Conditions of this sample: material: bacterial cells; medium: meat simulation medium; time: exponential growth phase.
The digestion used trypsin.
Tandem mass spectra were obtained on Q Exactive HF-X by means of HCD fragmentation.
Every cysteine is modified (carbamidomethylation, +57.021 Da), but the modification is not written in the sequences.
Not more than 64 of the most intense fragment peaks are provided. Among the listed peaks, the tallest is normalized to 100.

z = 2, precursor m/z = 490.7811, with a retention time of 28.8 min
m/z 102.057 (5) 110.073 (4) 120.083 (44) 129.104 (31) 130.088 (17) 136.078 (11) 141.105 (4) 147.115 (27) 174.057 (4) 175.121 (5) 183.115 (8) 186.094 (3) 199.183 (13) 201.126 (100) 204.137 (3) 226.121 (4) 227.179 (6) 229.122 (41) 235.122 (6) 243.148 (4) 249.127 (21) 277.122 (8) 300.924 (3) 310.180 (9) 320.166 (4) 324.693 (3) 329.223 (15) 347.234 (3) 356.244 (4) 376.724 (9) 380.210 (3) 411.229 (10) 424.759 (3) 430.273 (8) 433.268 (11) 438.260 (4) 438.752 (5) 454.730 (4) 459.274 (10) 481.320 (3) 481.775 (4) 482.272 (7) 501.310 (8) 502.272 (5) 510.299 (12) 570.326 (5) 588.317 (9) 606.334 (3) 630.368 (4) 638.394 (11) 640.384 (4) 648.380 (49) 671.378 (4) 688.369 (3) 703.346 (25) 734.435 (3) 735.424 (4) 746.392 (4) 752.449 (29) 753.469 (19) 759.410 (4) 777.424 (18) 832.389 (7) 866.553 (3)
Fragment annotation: 129.104 -> y1-H2O+; 130.088 -> y1-NH3+; 136.078 -> immonium Y; 147.115 -> y1+; 201.126 -> a2+; 229.122 -> b2+; 310.180 -> y2+; 329.223 -> int. KVT; 376.724 -> y6++; 411.229 -> y3+; 433.268 -> y7++; 481.775 -> prec-H2O++; 482.272 -> prec-NH3++; 510.299 -> y4+; 638.394 -> y5+; 671.378 -> b6+; 734.435 -> y6-H2O+
Best candidate: DLNKVTYK - high, 99%
Mods: none
Formula: C44H73N11O14
Precursor mass error: +14.1 ppm
Intensity explained: 45%
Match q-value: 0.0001
Protein match: DUF4044 domain-containing protein (RAK27_06590, A0AAW9K0D2)
Species: Carnobacterium maltaromaticum
Neutral mass: 979.548 Da
Residues the ladder does not order: none